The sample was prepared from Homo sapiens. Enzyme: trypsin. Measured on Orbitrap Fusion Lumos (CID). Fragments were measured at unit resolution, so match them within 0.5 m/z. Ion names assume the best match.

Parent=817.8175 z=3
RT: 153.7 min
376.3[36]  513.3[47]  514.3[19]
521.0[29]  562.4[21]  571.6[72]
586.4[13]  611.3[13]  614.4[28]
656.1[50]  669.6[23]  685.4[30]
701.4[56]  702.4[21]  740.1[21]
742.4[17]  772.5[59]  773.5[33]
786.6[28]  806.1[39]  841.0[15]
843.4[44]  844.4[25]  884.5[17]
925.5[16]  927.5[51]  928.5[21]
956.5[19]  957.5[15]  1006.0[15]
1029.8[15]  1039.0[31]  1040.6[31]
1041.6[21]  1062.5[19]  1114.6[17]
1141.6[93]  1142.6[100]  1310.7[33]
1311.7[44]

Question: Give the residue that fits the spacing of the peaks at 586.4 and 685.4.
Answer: The separation is 99.0, consistent with valine (V) at residue mass 99.1.

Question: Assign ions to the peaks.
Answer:
376.3,y1
513.3,y2
514.3,y2 isotope
521.0,b9^2+
562.4,b10-18^2+
571.6,b10^2+
586.4,b4
611.3,b11-18^2+ or b11-17^2+
614.4,y3
656.1,y11^2+
669.6,b12^2+
685.4,b5
701.4,y4
702.4,y4 isotope
742.4,b6
772.5,y5
773.5,y5 isotope
841.0,b16^2+
843.4,y6
844.4,y6 isotope
884.5,y16^2+
927.5,b8
928.5,b8 isotope
956.5,y7
957.5,y7 isotope
1006.0,y19^2+
1039.0,b20^2+
1040.6,b9
1041.6,b9 isotope
1062.5,y20^2+
1114.6,y9
1141.6,b10
1310.7,y11

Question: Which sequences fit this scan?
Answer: [TMT6plex]-VLGSVGGQLTPVSALAASTHK[TMT6plex]
Confidence: 0.99